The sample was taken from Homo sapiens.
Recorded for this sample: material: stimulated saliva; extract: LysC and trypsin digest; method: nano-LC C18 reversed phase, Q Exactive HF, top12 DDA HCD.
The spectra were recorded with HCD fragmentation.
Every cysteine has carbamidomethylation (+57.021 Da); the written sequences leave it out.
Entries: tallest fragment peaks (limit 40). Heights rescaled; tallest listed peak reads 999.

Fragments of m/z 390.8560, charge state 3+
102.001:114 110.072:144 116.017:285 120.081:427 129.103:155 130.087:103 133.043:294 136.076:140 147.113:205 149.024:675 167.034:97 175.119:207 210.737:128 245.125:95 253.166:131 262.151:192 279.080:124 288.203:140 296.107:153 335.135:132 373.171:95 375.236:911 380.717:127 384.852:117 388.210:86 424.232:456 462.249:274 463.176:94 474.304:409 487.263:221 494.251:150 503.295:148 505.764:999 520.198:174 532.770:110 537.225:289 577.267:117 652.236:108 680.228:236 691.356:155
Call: CYRGCVLRS - high
PTMs: only the fixed ones
Monoisotopic mass: 1169.5434 Da
Mass error: +2.4 ppm
Matched intensity: 51%
Cleavages seen: 7 of 8
From protein: Scavenger receptor cysteine-rich domain-containing protein DMBT1 (DMBT1, Q9UGM3)
Position in protein: 2374-2382
Precursor neutral mass: 1169.546 Da
Labelled peaks:
| m/z | ion |
|---|---|
| 505.764 | y8²⁺ |
| 375.236 | y3 |
| 424.232 | y7²⁺ |
| 474.304 | y4 |
| 133.043 | a1 |
| 537.225 | b4 |
| 680.228 | b5-NH3 |
| 262.151 | y2 |
| 520.198 | b4-NH3 |
| 691.356 | y6 |
| 296.107 | a2 |
| 136.076 | imm. Y |
| 384.852 | precursor-H2O³⁺ |
| 245.125 | y2-NH3 |
| 463.176 | b3-NH3 |